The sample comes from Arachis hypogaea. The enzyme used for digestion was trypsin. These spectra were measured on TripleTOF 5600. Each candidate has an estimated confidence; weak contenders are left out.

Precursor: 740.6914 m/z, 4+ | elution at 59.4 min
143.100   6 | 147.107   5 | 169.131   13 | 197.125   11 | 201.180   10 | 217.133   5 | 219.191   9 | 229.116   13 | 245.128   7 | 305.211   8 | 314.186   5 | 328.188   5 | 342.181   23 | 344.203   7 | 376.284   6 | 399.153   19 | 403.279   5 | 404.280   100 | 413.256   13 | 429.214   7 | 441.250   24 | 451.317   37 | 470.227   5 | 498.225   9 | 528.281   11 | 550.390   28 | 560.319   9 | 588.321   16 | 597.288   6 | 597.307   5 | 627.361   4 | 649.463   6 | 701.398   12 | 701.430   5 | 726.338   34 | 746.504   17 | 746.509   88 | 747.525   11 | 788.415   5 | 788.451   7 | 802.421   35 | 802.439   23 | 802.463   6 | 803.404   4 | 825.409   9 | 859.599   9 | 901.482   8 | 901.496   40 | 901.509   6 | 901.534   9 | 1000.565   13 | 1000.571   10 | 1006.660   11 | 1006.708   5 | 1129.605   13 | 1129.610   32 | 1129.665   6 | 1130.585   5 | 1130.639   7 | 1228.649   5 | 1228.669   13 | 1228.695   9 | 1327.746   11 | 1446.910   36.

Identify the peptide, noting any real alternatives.
#1 [+304.2054]-VPGEDVVEVVVSPPFVFLPVVK[+304.2054] | 0.99

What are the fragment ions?
  404.280 b1+
  746.509 y4+
  901.496 b6+
  451.317 y1+
  1446.910 y10+
  802.421 b5+
  550.390 y2+
  441.250 int(PPFV)
  342.181 int(PPF)
  399.153 int(PGED)
  588.321 int(PPFVF)
  1129.605 b8+
  1000.565 b7+
  1228.669 b9+
  1006.660 y6+
  1327.746 b10+
  859.599 y5+
  305.211 intact tag
  245.128 int(PF)
  429.214 int(SPPF)
  649.463 y3+
  597.288 int(PGEDVV)
  376.284 a1+
  217.133 int(PF-CO)
  328.188 int(VVE)